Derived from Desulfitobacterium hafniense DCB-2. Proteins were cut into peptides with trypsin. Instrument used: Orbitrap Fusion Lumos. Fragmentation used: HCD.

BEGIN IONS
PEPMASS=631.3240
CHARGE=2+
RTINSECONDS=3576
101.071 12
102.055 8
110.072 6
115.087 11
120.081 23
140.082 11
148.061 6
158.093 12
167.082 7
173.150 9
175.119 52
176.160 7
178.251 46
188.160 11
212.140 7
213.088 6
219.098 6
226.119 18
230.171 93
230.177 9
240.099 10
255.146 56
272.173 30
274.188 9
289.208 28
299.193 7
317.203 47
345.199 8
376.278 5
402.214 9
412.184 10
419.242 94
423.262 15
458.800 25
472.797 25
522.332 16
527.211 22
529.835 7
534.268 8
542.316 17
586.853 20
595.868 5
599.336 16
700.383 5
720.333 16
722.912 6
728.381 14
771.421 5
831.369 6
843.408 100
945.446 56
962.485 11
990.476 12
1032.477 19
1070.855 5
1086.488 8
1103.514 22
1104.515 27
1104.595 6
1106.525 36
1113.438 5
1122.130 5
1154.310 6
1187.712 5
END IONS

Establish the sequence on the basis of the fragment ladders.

The precursor sits at m/z 631.3240 with charge 2+, so the neutral mass is 1260.633 Da.

The y-ion series, read from the C-terminus, with a start of 19.018 (water plus a proton):
y1 175.119: +156.101 = R
y2 272.173: +97.054 = P
y3 419.242: +147.069 = F
y4 534.268: +115.026 = D
y? 720.333: +186.065 = a gap that could be W, or A + D, or E + G
y? 945.446: +225.113 = a gap that could be P + Q
Between the last y ion and the whole peptide (MH+): 316.19 = S with the terminal +229.16

Beginning at a proton (1.007), read the b ions from the N-terminus:
b1 317.203: +316.196 = S with the terminal +229.16
b3 542.316: +225.113 = a gap that could be P + Q
b4 599.336: +57.020 = G
b5 728.381: +129.045 = E
b6 843.408: +115.027 = D
b7 990.476: +147.068 = F
The whole peptide (MH+ - H2O) lies 253.15 above the last b ion, matching a gap that could be P + R

Together the steps give [+229.1629]-S(225.113 Da)GEDFPR, with each open stretch written as its mass.

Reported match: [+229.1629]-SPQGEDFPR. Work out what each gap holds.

225.113: PQ, 225.111 by calculation
The peptide's calculated mass is 1260.630 Da.

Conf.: 99%
Assigned peaks: imm. Q (101.071), imm. E (102.055), imm. F (120.081), y1-NH3 (158.093), y1 (175.119), PQ internal (226.119), tag ion (230.171), y2-NH3 (255.146), y2 (272.173), a1 (289.208), b1 (317.203), y3-NH3 (402.214), PQGE internal (412.184), y3 (419.242), PQGED internal (527.211), y4 (534.268), b3 (542.316), b4 (599.336), a5 (700.383), y6 (720.333), b5 (728.381), y7-NH3 (831.369), b6 (843.408), y8 (945.446), a7 (962.485), b7 (990.476)